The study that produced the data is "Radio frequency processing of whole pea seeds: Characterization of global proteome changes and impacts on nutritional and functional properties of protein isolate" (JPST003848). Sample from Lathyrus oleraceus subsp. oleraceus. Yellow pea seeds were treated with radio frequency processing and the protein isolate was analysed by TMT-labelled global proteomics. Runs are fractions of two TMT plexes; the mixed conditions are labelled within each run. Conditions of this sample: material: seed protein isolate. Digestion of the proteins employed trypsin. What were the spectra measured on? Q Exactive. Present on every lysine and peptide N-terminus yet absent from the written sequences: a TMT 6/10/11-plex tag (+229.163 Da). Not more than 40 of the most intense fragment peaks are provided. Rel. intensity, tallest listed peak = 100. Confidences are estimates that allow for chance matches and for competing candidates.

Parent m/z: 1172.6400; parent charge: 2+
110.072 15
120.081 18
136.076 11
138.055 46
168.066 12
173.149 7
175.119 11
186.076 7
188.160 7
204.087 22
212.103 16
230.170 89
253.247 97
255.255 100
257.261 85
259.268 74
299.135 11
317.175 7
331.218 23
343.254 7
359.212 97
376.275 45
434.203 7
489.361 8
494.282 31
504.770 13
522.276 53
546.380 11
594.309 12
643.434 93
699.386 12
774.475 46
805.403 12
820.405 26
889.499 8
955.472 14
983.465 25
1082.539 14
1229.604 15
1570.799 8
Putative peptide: EYPNSYVFLIDMPGLK
Confidence in the match: secure, 99%
Formula: C105[13C]8H172N20[15N]2O29S; Precursor mass error: +2.7 ppm; Explained intensity: 54%; Bond coverage: 12 of 15; From protein: SHSP domain-containing protein (KIW84_060603, A0A9D4W3E6); Residues: 57-72; Precursor neutral mass: 2343.265 Da; Stretches of unproven order: P3-S5
Explained peaks: Imm-F 120.08; Imm-Y 136.08; int PN 212.10; tag ion 230.17; int PNS 299.14; a1 331.22; b1 359.21; y1 376.28; y2 489.36; a2 494.28; b2 522.28; y3 546.38; y4 643.43; y5 774.48; b5 820.41; y6 889.50; a6 955.47; b6 983.47; b7 1082.54; b8 1229.60; b11 1570.80